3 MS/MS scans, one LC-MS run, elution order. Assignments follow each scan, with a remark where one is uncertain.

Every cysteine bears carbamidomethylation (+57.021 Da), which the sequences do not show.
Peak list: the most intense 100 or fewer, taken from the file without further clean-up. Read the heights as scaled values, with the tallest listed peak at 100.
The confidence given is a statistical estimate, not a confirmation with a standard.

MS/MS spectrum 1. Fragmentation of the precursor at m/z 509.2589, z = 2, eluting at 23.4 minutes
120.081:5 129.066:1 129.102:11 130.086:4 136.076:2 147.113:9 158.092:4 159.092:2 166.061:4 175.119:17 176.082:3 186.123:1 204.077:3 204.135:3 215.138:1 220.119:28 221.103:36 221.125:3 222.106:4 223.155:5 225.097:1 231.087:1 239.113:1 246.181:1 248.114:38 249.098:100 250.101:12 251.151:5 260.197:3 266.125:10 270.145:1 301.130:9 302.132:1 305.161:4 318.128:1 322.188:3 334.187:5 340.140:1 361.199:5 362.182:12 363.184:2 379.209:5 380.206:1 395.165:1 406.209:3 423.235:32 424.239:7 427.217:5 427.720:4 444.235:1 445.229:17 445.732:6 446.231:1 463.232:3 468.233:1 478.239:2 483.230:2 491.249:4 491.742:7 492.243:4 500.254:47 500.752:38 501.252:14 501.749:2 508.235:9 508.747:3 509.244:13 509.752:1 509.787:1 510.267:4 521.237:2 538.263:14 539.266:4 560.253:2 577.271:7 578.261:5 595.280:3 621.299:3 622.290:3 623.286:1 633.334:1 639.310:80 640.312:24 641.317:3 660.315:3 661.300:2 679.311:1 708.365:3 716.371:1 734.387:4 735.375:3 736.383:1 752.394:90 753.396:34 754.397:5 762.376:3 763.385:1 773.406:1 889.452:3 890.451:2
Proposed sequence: QHITDTFR
Conf.: 99%
Modified residues: none
Error: -0.7 ppm
Cleavages seen: 7 of 7
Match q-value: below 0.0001
Peaks accounted for: b2-17 249.098 | y6 752.394 | y5 639.310 | prec-18(2+) 500.254 | b2-18 248.114 | prec-18(2+) M+1 500.752 | y6 M+1 753.396 | y3 423.235 | y5 M+1 640.312 | y1 175.119 | y7(2+) 445.229 | y4 538.263 | prec-18(2+) M+2 501.252 | b3-17 362.182 | b2-17 M+1 250.101 | b2 266.125 | y3 M+1 424.239 | b5-18 577.271 | y7(2+) M+1 445.732 | b3 379.209 | y6 M+2 754.397 | imm(F) 120.081 | b3-18 361.199 | int HI-28 223.155 | b5-17 578.261 | int HI 251.151 | y1-17 158.092 | y4 M+1 539.266 | y2-17 305.161 | y6-18 734.387 | y5-17 622.290 | b5 595.280 | y5 M+2 641.317 | b4-17 463.232 | y2 322.188 | y5-18 621.299 | y7 889.452 | y3-17 406.209 | b3-17 M+1 363.184 | prec-18(2+) M+3 501.749 | y7 M+1 890.451 | y4-17 521.237 | y7(2+) M+2 446.231 | int IT 215.138 | b6-17 679.311 | int TDT 318.128

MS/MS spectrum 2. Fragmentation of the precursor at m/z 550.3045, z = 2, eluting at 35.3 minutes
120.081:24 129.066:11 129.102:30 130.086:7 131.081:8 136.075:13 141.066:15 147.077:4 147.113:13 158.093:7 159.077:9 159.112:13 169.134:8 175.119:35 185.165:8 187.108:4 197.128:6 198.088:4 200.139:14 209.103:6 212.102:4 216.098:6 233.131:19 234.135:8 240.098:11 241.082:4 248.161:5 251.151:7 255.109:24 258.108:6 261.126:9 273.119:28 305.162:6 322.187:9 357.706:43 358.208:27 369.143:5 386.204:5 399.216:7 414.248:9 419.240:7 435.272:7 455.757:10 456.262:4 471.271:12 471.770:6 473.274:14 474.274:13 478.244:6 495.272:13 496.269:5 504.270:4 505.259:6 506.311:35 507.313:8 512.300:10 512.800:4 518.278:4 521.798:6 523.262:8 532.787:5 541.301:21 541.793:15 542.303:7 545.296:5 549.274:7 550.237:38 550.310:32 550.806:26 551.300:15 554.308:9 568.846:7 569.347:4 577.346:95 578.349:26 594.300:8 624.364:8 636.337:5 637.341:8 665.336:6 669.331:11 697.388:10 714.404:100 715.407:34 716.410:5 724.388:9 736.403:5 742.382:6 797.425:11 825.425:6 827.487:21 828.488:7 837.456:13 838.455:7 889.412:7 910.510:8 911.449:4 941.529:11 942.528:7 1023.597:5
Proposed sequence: QISGLAHAFR
Conf.: 80%
Competing matches: something unlisted [20%]
Peaks accounted for: y6 714.404 | y6(2+) 357.706 | y1 175.119 | y6 M+1 715.407 | a4 358.208 | imm(F) 120.081 | prec-18(2+) 541.301 | prec-17(2+) 541.793 | y2 322.187 | y1-17 158.093 | y2-17 305.162 | y6 M+2 716.410 | b4 386.204

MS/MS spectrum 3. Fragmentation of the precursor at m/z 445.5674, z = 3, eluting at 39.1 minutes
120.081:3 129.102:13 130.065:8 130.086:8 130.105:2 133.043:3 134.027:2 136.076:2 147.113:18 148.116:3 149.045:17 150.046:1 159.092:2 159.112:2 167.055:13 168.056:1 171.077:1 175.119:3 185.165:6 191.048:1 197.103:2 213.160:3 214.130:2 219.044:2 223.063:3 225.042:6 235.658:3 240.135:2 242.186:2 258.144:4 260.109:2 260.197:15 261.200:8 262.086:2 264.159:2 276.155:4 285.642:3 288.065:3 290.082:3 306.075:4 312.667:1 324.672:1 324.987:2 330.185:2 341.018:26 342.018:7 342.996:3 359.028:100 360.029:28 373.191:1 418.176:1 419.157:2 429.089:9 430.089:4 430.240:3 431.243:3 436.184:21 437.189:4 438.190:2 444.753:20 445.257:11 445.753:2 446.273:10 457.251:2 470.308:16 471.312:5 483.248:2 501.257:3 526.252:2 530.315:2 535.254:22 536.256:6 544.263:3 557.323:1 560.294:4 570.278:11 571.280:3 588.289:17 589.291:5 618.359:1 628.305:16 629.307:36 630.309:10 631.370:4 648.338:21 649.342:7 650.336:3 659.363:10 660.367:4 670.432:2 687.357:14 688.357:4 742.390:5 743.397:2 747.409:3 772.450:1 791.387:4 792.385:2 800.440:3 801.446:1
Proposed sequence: GRWTSVLVCEK
Conf.: 99%
Modified residues: only the fixed ones
Error: -0.7 ppm
Cleavages seen: 8 of 10
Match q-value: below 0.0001
Peaks accounted for: y4 535.254 | y5 648.338 | y3 436.184 | y1 147.113 | b5 588.289 | b6 687.357 | y1-18 129.102 | b5-18 570.278 | a6 659.363 | y1-17 130.086 | y5 M+1 649.342 | y4 M+1 536.256 | b5 M+1 589.291 | y2 276.155 | b6 M+1 688.357 | y3 M+1 437.189 | a5 560.294 | y2-18 258.144 | a6 M+1 660.367 | y1 M+1 148.116 | imm(C(cam)) 133.043 | b5-18(2+) 285.642 | b5-18 M+1 571.280 | b4 501.257 | b7 800.440 | y6 747.409 | b2 214.130 | b4-18 483.248 | y3-17 419.157 | b2-17 197.103 | y1-18 M+1 130.105 | y3 M+2 438.190 | imm(W) 159.092 | int LVC 373.191 | y5(2+) 324.672 | y3-18 418.176 | b7 M+1 801.446 | a7 772.450

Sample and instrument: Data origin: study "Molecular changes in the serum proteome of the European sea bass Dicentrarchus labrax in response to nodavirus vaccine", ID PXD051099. Source organism: Dicentrarchus labrax. For digestion, trypsin was used. Acquisition instrument: Orbitrap Exploris 480.